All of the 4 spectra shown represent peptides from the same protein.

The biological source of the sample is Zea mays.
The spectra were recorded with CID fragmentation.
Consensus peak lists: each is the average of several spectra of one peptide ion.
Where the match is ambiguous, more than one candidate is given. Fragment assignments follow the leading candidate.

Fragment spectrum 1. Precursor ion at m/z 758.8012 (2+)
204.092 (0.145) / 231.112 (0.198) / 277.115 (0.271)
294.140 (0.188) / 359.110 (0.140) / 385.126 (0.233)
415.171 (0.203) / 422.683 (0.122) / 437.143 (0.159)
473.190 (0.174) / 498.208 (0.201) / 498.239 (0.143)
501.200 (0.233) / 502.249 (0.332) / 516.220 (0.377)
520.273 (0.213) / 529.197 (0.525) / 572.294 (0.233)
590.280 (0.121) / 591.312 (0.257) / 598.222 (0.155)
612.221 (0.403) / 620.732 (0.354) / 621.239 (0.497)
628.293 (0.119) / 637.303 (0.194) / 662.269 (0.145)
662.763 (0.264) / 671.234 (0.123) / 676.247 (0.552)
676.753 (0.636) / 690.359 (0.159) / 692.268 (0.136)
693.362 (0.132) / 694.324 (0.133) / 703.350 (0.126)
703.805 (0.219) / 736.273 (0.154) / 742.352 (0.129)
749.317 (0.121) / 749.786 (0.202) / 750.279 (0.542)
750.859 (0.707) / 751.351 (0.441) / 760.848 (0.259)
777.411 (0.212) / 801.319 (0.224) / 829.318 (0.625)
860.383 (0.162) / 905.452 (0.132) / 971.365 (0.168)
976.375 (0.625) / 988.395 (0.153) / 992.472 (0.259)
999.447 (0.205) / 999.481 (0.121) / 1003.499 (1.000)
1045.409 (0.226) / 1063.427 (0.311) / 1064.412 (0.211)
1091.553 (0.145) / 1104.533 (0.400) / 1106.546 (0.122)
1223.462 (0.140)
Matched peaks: b2 277.12, y2 294.14, b6^2 415.17, y3-NH3 437.14, a4 501.20, b4 529.20, b9^2 612.22, y9^2 620.73, y9^2 isotope 621.24, y5-NH3 671.23, b10^2 676.25, y10-NH3^2 676.75, b5 692.27, p-H2O^2 749.79, p-NH3^2 750.28, a6 801.32, b6 829.32, y7-NH3 971.37, b7 976.38, y7 988.40, b8-H2O 1045.41, b8 1063.43, b9 1223.46
What it could be:
1) FEDHYHFSC[Carbamidomethyl]QF	99%

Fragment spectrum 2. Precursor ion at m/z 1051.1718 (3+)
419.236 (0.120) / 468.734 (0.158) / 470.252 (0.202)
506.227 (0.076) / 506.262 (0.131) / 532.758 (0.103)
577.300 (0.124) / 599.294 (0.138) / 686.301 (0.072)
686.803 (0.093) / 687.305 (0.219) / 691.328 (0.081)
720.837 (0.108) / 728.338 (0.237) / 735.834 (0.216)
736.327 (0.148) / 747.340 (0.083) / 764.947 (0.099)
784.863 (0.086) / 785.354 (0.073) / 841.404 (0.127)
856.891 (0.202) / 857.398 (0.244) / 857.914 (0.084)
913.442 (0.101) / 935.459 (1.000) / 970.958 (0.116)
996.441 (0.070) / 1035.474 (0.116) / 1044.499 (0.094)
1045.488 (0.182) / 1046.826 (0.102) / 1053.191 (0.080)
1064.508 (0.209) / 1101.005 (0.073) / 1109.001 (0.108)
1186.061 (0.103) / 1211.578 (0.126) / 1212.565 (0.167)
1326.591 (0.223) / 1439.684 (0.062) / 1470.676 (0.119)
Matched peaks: y3 419.24, b4 470.25, y4 506.26, y9^2 532.76, y5 577.30, b5 599.29, y6 691.33, b6 728.34, y13^2 784.86, b7 785.35, y14^2 841.40, y8 935.46, b9 996.44, p-NH3^3 1045.49, y9 1064.51, y10 1211.58, y21^2 1212.57, y11 1326.59, y12 1439.68, b13 1470.68
What it could be:
1) EQLVEEGPNNNFVLELDFEPFNASFPR	99%

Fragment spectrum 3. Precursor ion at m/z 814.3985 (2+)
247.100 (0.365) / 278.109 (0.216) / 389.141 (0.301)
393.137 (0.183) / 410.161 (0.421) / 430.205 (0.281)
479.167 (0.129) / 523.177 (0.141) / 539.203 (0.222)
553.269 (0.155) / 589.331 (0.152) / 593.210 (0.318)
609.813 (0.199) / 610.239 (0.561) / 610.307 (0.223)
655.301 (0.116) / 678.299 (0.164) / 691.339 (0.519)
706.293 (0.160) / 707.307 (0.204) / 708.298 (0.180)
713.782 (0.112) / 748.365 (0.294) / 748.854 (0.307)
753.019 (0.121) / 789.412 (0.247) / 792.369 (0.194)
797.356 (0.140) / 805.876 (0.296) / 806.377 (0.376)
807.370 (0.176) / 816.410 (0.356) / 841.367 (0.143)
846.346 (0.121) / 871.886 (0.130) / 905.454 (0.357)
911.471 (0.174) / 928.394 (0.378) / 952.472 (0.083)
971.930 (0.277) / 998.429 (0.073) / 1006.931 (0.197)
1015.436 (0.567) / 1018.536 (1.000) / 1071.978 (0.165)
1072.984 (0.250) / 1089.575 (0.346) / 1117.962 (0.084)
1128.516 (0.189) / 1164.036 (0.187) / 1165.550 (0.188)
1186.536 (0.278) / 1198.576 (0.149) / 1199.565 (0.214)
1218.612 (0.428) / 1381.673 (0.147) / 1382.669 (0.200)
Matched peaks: y2 247.10, YN internal 278.11, y3-NH3 393.14, y3 410.16, b4 430.21, y4 539.20, PHQII internal 589.33, y5-NH3 593.21, b11^2 609.81, y5 610.24, b11^2 isotope 610.31, y11-NH3^2 655.30, b12^2 691.34, y6-NH3 706.29, b13^2 748.37, b13^2 isotope 748.85, b7 792.37, p-NH3^2 805.88, p-NH3^2 isotope 806.38, b8 905.45, b9 1018.54, b10 1089.58, y10 1198.58, y10 isotope 1199.57, b11 1218.61, b12 1381.67, b12 isotope 1382.67
What it could be:
1) GMLQPHQIIAEYNN	99%

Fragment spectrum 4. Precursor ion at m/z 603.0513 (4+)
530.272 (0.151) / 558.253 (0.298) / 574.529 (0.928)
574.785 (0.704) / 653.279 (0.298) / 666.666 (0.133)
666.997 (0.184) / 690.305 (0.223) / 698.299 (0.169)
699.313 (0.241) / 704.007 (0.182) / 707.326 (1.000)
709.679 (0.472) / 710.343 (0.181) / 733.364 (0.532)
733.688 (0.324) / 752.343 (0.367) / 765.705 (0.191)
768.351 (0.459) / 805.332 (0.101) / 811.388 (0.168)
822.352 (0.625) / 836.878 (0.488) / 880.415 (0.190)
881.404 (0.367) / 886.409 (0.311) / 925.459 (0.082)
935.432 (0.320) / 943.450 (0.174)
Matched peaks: y15^3 558.25, y21^4 574.53, y21^4 isotope 574.79, y18^3 666.67, y18^3 isotope 667.00, y12^2 690.31, y6 707.33, y19^3 709.68, y20^3 733.36, y20^3 isotope 733.69, y21^3 765.71, y14^2 768.35, y7-NH3 805.33, y7 822.35, y15^2 836.88, y16^2 886.41, y8 935.43
What it could be:
1) GGPAEIIVHGVSGYHIDPYQGDK	99%

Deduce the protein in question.
Sucrose synthase 2 (SUS1, P49036).

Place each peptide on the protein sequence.
GMLQPHQIIAEYNN (44-57), EQLVEEGPNNNFVLELDFEPFNASFPR (125-151), FEDHYHFSCQF (458-468), GGPAEIIVHGVSGYHIDPYQGDK (700-722).

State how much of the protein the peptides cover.
The peptides cover 75 of the 816 residues, i.e. 9%.